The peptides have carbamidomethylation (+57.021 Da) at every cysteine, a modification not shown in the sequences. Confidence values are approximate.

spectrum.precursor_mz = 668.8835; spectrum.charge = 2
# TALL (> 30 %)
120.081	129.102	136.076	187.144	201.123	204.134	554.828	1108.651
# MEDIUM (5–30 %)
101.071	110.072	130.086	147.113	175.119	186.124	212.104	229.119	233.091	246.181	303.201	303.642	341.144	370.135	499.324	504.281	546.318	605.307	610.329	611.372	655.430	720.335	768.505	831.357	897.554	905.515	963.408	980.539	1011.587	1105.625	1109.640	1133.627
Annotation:
mz,ion
147.11,y1
204.13,y2
303.20,y3
499.32,y5
655.43,y6
768.51,y7
897.55,y8
1011.59,y9
1108.65,y10
554.83,y10++
611.37,y11++
229.12,b2
1133.63,b10
129.10,y1-H2O
130.09,y1-NH3
186.12,y2-H2O
546.32,y10-NH3++
201.12,a2
212.10,internal PN
341.14,internal PNE
610.33,internal PNELR
Top candidate: DLPNELRPVVGK
Estimated confidence: 0.99
Competing matches: none
Modifications: none
Calculated monoisotopic mass: 1335.7510 Da
Share of listed intensity explained: 58%
Cleavages seen: 10 of 11
Protein match: Phenylalanine--tRNA ligase alpha subunit (pheS, Q8CWX1)
Residues: 52-63
Measured neutral mass: 1335.752 Da

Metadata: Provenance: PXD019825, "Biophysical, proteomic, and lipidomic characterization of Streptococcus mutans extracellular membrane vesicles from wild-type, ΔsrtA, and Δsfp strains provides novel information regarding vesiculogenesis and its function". This one is from Streptococcus mutans serotype C. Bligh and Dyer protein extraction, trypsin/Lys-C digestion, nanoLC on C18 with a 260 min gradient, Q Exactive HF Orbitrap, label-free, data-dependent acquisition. Conditions of this sample: material: cytoplasmic membrane; medium: Terleckyj defined medium; genotype: srtA deletion. Digested with trypsin. Mass spectrometer used: Q Exactive HF.